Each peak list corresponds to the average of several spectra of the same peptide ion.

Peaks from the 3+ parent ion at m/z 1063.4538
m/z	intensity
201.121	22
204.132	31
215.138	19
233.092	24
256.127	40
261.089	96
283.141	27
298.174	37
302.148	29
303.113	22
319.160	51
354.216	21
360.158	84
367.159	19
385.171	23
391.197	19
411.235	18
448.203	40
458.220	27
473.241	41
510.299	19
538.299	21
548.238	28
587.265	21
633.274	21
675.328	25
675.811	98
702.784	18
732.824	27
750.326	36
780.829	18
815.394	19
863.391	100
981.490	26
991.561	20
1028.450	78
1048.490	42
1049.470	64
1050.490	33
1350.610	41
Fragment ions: y8+ (863.391), y12++ (675.811), b2+ (261.089), b3+ (360.158), y9+ (1049.470), y3+ (319.160), b4+ (473.241), y12+ (1350.610), y4+ (448.203), y9+ 13C (1050.490), y2+ (204.132), internal PGF (302.148), internal PAGG (283.141), y6+ (675.328), a2+ (233.092), internal GMN (303.113), b5+ (633.274)
Peptide: MEVLC[+57.0215]DDC[+57.0215]PAGGVGVYN[+0.9840]PGFWGMNIEDGK [fairly high, 90%]
Modified residues: carbamidomethylation on C5, carbamidomethylation on C8 and deamidation on N17
Chemical formula: C137H202N34O46S4
Calculated monoisotopic mass: 3187.3395 Da
Share of listed intensity explained: 57%

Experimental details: The material is from Zea mays. Precursors were fragmented using CID.